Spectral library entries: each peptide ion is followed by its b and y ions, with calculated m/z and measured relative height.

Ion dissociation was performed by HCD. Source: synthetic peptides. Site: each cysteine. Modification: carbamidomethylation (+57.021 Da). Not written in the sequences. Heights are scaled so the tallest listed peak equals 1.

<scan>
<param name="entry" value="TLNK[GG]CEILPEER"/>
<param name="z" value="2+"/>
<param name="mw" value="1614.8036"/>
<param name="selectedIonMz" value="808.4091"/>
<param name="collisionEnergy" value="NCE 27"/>
<productMz>530.257 1045.498 643.341 701.343 1086.561 885.468 644.322 756.425 973.477 571.320 304.162 1287.636 1401.679 175.119 215.139 860.393 731.350 433.204 757.885 329.182 1312.657</productMz>
<rel>1.000 0.420 0.370 0.350 0.280 0.180 0.160 0.140 0.140 0.110 0.100 0.090 0.070 0.050 0.050 0.050 0.040 0.030 0.030 0.020 0.020</rel>
<annotation>"y_4" "y_8" "y_5" "y_10++" "b_8" "y_7" "y_9++" "y_6" "b_7" "b_4" "y_2" "y_9" "y_10" "y_1" "b_2" "b_6" "b_5" "y_3" "y_11++" "b_3" "b_10"</annotation>
</scan>

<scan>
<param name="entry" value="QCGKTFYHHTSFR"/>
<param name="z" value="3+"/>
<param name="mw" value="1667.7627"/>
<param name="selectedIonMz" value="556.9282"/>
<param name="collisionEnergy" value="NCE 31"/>
<productMz>647.326 510.267 324.167 690.844 598.286 547.762 392.696 784.385 770.859 474.228 175.119 409.219 947.448 289.096 662.333 1022.451</productMz>
<rel>1.000 0.860 0.670 0.550 0.470 0.300 0.290 0.290 0.210 0.180 0.170 0.160 0.130 0.110 0.090 0.030</rel>
<annotation>"y_5" "y_4" "y_5++" "y_11++" "y_9++" "y_8++" "y_6++" "y_6" "y_12++" "y_7++" "y_1" "y_3" "y_7" "b_2" "y_10++" "b_8"</annotation>
</scan>

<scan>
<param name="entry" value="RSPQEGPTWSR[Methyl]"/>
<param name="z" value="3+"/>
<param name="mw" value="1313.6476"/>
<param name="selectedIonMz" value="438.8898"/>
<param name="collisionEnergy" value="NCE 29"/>
<productMz>469.252 660.346 563.294 655.316 462.246 330.677 717.368 598.294 244.140 276.167 189.135 235.130 299.651 846.410 427.212 520.251</productMz>
<rel>1.000 0.920 0.900 0.730 0.690 0.460 0.450 0.430 0.330 0.300 0.290 0.220 0.170 0.150 0.100 0.070</rel>
<annotation>"b_4" "y_5" "y_4" "b_6" "y_3" "y_5++" "y_6" "b_5" "b_2" "y_2" "y_1" "b_4++" "b_5++" "y_7" "b_8++" "b_9++"</annotation>
</scan>

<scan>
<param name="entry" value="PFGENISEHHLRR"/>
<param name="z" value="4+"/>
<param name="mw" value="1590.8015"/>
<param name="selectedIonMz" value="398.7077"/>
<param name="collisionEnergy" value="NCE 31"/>
<productMz>467.752 175.119 359.715 545.235 245.128 424.236 431.193 674.347 302.150 291.185 581.315 240.146 312.170 444.304 645.837 658.320</productMz>
<rel>1.000 0.320 0.280 0.170 0.160 0.150 0.140 0.110 0.090 0.050 0.050 0.020 0.020 0.020 0.020 0.020</rel>
<annotation>"y_7++" "y_1" "y_5++" "b_5" "b_2" "y_6++" "b_4" "y_11++" "b_3" "y_4++" "y_9++" "y_5+++" "y_7+++" "y_3" "y_10++" "b_6"</annotation>
</scan>

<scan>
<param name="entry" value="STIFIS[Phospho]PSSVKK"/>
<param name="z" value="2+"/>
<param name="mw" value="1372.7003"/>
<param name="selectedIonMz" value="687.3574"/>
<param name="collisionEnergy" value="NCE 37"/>
<productMz>645.393 189.087 147.113 275.208 302.171 461.308 1072.544 812.391 548.340 449.239 374.276 925.475</productMz>
<rel>1.000 0.470 0.370 0.370 0.250 0.170 0.160 0.150 0.120 0.110 0.070 0.070</rel>
<annotation>"y_6" "b_2" "y_1" "y_2" "b_3" "y_4" "y_9" "y_7" "y_5" "b_4" "y_3" "y_8"</annotation>
</scan>

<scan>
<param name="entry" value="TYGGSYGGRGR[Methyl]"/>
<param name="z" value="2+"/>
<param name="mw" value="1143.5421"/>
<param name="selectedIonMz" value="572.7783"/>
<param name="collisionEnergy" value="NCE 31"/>
<productMz>440.723 522.255 880.438 265.118 322.140 516.300 412.212 679.363 340.185 189.135 383.701 246.156 258.654 766.395 823.417 956.422 379.161 459.279 466.193 899.401</productMz>
<rel>1.000 0.850 0.810 0.730 0.230 0.210 0.200 0.190 0.170 0.150 0.130 0.120 0.100 0.100 0.100 0.100 0.080 0.060 0.030 0.030</rel>
<annotation>"y_9++" "y_10++" "y_9" "b_2" "b_3" "y_5" "y_8++" "y_6" "y_6++" "y_1" "y_7++" "y_2" "y_5++" "y_7" "y_8" "b_10" "b_4" "y_4" "b_5" "b_9"</annotation>
</scan>

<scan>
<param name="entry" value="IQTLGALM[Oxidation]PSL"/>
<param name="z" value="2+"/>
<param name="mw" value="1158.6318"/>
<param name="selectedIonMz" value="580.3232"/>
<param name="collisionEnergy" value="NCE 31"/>
<productMz>316.187 242.150 132.102 219.134 343.198 463.222 697.424 584.340 456.282</productMz>
<rel>1.000 0.340 0.220 0.160 0.150 0.140 0.120 0.090 0.080</rel>
<annotation>"y_3" "b_2" "y_1" "y_2" "b_3" "y_4" "b_7" "b_6" "b_4"</annotation>
</scan>

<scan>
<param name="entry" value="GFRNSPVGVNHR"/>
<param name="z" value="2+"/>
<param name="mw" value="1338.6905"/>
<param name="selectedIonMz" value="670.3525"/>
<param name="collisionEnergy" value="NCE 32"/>
<productMz>175.119 778.432 1165.586 979.507 1028.527 865.464 582.311 361.198 914.484 426.221 758.394 312.178 562.273 583.297 205.097 433.236</productMz>
<rel>1.000 0.660 0.550 0.430 0.390 0.300 0.290 0.280 0.210 0.160 0.160 0.140 0.130 0.120 0.090 0.080</rel>
<annotation>"y_1" "y_7" "b_11" "y_9" "b_10" "y_8" "y_5" "b_3" "b_9" "y_3" "b_7" "y_2" "b_5" "b_11++" "b_2" "y_8++"</annotation>
</scan>

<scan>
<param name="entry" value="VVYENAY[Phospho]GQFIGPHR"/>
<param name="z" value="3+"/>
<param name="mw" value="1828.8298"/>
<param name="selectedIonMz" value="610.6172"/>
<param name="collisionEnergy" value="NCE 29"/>
<productMz>466.252 816.354 670.301 199.144 579.336 911.485 726.405 409.231 175.119 1154.514 734.822 613.279 1225.551 577.761 290.172 233.630 362.207 363.706</productMz>
<rel>1.000 0.520 0.370 0.310 0.310 0.250 0.220 0.170 0.150 0.130 0.120 0.110 0.100 0.080 0.060 0.040 0.040 0.030</rel>
<annotation>"y_4" "y_13++" "y_11++" "b_2" "y_5" "y_8" "y_6" "y_3" "y_1" "y_9" "y_12++" "y_10++" "y_10" "y_9++" "y_5++" "y_4++" "b_3" "y_6++"</annotation>
</scan>

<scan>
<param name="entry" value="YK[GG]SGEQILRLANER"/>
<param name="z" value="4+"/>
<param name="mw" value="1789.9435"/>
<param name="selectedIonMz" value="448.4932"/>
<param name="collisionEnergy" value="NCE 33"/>
<productMz>492.801 436.259 136.074 556.830 693.378 175.119 379.717 649.862 602.326 418.204 406.208 621.352 679.305 340.156 489.242 807.363 493.241 550.262 304.162</productMz>
<rel>1.000 0.770 0.500 0.460 0.360 0.180 0.110 0.110 0.100 0.090 0.080 0.080 0.080 0.070 0.070 0.070 0.040 0.040 0.030</rel>
<annotation>"y_8++" "y_7++" "imm(Y)" "y_9++" "y_12++" "y_1" "y_6++" "y_11++" "y_5" "y_3" "b_2" "y_10++" "b_5" "b_5++" "y_4" "b_6" "b_3" "b_4" "y_2"</annotation>
</scan>

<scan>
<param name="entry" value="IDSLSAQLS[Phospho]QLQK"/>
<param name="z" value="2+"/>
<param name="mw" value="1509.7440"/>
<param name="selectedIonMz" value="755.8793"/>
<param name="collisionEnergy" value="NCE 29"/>
<productMz>316.150 1082.524 229.118 995.492 683.312 147.113 388.255 498.250 516.314 275.171 429.234 715.362 1282.640 796.396 1195.608</productMz>
<rel>1.000 0.850 0.550 0.460 0.450 0.320 0.170 0.170 0.150 0.130 0.120 0.120 0.120 0.100 0.100</rel>
<annotation>"b_3" "y_9" "b_2" "y_8" "y_5" "y_1" "y_3" "y_8++" "y_4" "y_2" "b_4" "b_7" "y_11" "y_6" "y_10"</annotation>
</scan>

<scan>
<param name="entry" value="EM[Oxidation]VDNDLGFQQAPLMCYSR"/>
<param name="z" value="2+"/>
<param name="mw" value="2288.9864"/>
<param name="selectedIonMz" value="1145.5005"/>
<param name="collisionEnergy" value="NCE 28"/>
<productMz>926.422 997.459 1457.666 585.245 1125.518 1253.577 716.285 425.214 720.250 1364.579 262.151 376.154 175.119 277.085 1400.645</productMz>
<rel>1.000 0.460 0.330 0.250 0.240 0.210 0.170 0.070 0.070 0.070 0.060 0.060 0.050 0.050 0.050</rel>
<annotation>"y_7" "y_8" "y_12" "y_4" "y_9" "y_10" "y_5" "y_3" "b_6" "b_12" "y_2" "b_3" "y_1" "b_2" "y_11"</annotation>
</scan>

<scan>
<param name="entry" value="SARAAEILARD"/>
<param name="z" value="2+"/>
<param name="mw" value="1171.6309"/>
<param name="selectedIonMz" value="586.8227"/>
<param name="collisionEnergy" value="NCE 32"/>
<productMz>586.294 520.304 858.468 699.378 315.178 812.462 787.431 159.076 716.394 883.500 474.267 457.252 361.183 507.788 134.045 290.146 386.215 406.735 350.193 543.307 442.253</productMz>
<rel>1.000 0.790 0.330 0.250 0.200 0.200 0.190 0.120 0.120 0.120 0.100 0.090 0.080 0.060 0.040 0.040 0.040 0.040 0.030 0.030 0.020</rel>
<annotation>"b_6" "b_10++" "y_8" "b_7" "b_3" "b_8" "y_7" "b_2" "y_6" "b_9" "y_4" "b_5" "y_3" "y_9++" "y_1" "y_2" "b_4" "b_8++" "b_7++" "y_10++" "b_9++"</annotation>
</scan>